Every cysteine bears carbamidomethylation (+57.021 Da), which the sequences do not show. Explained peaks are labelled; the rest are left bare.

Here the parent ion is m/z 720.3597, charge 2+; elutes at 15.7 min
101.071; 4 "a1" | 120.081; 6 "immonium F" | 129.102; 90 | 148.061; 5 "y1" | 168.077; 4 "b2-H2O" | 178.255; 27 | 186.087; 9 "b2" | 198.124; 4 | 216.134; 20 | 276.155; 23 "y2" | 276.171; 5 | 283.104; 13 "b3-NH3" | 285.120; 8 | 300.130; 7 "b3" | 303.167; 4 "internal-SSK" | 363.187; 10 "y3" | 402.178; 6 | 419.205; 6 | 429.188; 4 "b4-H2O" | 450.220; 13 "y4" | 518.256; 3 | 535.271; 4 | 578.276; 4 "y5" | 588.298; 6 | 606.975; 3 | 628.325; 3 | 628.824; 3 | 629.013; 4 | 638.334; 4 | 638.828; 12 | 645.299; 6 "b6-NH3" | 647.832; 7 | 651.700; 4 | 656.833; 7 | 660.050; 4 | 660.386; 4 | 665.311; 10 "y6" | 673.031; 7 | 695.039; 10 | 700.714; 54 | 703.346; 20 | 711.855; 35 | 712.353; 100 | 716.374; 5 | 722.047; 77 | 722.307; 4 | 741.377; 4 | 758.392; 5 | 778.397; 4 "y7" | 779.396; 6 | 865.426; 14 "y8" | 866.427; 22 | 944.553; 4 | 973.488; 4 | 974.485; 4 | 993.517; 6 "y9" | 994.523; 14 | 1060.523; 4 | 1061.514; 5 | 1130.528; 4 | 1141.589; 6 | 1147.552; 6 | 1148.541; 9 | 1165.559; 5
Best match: QGNFKSLSQSSKE [99%]
Formula: C60H98N18O23
Bond coverage: 11 of 12
From protein: E3 ubiquitin-protein ligase RBBP6 (RBBP6, Q7Z6E9)
Position in protein: 1437-1449
Precursor neutral mass: 1438.705 Da

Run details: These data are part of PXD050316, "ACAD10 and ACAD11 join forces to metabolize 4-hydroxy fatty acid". In terms of species, the sample is from Homo sapiens. The study examines how ACAD10 and ACAD11 metabolize 4-hydroxy fatty acids and how ACAD10 is internally cleaved during maturation. This dataset contains proteomic analysis of HA-tagged ACAD10 pulled down from HepG2 cells, used to map the internal cleavage site of ACAD10 by searching with trypsin or GluC (semi-specific) digestion settings. Recorded for this sample: material: cell lysate affinity pull-down; extract: anti-HA pull-down. Protein digestion was performed with Glu-C. Spectra were acquired by HCD fragmentation; the instrument was Orbitrap Fusion Lumos.